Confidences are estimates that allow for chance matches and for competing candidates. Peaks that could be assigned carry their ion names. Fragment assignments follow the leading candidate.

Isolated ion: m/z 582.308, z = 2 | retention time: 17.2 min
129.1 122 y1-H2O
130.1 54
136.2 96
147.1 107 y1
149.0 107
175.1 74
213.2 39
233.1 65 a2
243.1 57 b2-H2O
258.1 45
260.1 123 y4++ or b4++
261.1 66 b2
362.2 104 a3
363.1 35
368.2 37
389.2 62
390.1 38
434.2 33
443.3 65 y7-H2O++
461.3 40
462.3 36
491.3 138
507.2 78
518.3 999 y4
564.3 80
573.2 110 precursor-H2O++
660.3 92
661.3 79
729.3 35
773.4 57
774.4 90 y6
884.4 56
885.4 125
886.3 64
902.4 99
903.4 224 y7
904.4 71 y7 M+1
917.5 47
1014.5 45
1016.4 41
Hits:
* YPEKQQDKK | 95%
PTMs: none | Monoisotopic mass: 1162.5982 Da | Matched intensity: 56% | Neutral mass: 1162.601 Da

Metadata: The digest was prepared with trypsin. Instrument: Orbitrap Fusion, HCD. Low-resolution MS/MS; allow 0.5 m/z on fragment masses.